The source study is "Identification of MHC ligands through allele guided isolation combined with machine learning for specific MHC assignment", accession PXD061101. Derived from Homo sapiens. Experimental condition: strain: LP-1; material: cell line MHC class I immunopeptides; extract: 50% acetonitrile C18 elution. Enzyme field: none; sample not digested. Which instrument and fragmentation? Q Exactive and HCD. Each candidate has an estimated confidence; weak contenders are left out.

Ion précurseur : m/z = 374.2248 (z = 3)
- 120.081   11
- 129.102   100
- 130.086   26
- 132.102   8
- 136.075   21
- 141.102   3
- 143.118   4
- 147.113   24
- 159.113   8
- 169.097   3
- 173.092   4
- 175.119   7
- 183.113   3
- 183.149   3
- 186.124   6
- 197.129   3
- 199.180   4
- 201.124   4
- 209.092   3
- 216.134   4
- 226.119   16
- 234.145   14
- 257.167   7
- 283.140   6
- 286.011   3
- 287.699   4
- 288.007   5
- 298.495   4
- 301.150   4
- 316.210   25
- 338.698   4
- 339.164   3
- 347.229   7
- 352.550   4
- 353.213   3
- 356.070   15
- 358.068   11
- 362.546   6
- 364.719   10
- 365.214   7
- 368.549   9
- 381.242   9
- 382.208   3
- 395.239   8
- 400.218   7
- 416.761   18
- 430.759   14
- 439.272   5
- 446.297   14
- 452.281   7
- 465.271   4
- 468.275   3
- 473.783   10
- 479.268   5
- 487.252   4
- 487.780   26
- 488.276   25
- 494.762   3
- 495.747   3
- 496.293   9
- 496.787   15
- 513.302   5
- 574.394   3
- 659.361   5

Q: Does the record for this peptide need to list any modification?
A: Modifications to report: none.

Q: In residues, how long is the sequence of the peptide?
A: 9 amino acid residues.

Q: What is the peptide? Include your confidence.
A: RISRYLANK
Certainty: 99%

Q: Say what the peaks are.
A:
129.102  y1-H2O
130.086  y1-NH3
136.075  immonium Y
147.113  y1
257.167  b4^2
338.698  b5^2
368.549  prec-NH3^3
395.239  b6^2
430.759  b7^2
479.268  b8-NH3^2
487.780  b8^2
659.361  b5-NH3

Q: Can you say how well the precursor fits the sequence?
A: We calculate m/z 374.2244, so the error is +1.2 ppm.

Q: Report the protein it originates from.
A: Nucleolar protein 56 (NOP56, O00567), residues 367 to 375.

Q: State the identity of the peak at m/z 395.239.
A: That peak, m/z 395.239, is b6^2: the first 6 residues (RISRYL), charge 2+.

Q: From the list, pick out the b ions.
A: b4, b5, b6, b7 and b8.